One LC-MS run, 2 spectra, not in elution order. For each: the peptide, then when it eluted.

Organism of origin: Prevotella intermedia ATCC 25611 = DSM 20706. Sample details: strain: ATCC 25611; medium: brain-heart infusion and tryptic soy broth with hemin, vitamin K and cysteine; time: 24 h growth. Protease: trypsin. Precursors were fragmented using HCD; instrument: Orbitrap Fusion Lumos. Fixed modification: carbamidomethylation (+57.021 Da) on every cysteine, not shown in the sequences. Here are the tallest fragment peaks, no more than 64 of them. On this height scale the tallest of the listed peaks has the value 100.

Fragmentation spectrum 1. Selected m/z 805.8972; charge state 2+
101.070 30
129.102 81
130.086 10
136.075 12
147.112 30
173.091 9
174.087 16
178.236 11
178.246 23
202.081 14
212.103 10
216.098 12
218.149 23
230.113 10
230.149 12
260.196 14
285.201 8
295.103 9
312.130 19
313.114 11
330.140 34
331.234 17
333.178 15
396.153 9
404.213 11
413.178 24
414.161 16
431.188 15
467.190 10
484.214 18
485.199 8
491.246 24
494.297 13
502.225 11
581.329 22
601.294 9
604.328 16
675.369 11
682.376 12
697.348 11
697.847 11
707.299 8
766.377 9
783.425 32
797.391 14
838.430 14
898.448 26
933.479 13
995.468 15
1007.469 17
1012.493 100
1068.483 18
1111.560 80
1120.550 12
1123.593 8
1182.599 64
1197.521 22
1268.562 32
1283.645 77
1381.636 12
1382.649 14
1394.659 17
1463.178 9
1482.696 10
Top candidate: KTLAEN(deam)DYALSADAK (fairly confident, 95%)
Peak identities: 129.102 is y1-H2O, 130.086 is y1-NH3, 136.075 is imm(Y), 147.112 is y1, 218.149 is y2, 230.149 is b2, 333.178 is y3, 404.213 is y4, 491.246 is y5, 604.328 is y6, 675.369 is y7, 797.391 is prec-NH3^2, 838.430 is y8, 1007.469 is b9, 1068.483 is y10, 1120.550 is b10, 1197.521 is y11, 1268.562 is y12, 1381.636 is y13, 1382.649 is y13 M+1, 1482.696 is y14
tR = 29.2 min

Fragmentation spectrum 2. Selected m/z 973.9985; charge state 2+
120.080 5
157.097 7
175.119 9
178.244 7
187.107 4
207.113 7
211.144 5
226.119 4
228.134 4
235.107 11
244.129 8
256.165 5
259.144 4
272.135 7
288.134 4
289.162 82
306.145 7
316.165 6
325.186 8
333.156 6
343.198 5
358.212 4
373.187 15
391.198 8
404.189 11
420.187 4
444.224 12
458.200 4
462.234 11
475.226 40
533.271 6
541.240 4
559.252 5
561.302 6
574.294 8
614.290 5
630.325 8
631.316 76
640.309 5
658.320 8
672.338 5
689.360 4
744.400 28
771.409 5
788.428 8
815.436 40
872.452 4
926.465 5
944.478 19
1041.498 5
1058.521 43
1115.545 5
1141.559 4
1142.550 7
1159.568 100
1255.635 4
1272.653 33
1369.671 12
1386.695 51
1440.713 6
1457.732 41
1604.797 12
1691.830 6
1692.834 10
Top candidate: VGVSFANLTNEAIGVADNR (confident, 99%)
Peak identities: 120.080 is imm(F), 157.097 is b2, 175.119 is y1, 187.107 is int VS, 207.113 is int SF-CO, 226.119 is int GVS-H2O, 228.134 is int NL, 235.107 is int SF, 244.129 is int GVS, 256.165 is b3, 272.135 is y2-NH3, 288.134 is int SFA-H2O, 289.162 is y2, 306.145 is int SFA, 325.186 is b4-H2O, 333.156 is int FAN, 343.198 is b4, 391.198 is int GVSF, 404.189 is y3, 420.187 is int SFAN, 458.200 is y4-NH3, 475.226 is y4, 561.302 is b6, 574.294 is y5, 614.290 is y6-NH3, 631.316 is y6, 658.320 is b7-NH3, 744.400 is y7, 771.409 is b8-NH3, 788.428 is b8, 815.436 is y8, 872.452 is b9-NH3, 926.465 is y9-H2O, 944.478 is y9, 1041.498 is y10-NH3, 1058.521 is y10, 1115.545 is b11-NH3, 1141.559 is y11-H2O, 1142.550 is y11-NH3, 1159.568 is y11, 1255.635 is y12-NH3, 1272.653 is y12, 1369.671 is y13-NH3, 1386.695 is y13, 1440.713 is y14-NH3, 1457.732 is y14, 1604.797 is y15, 1691.830 is y16, 1692.834 is y16 M+1
tR = 49.5 min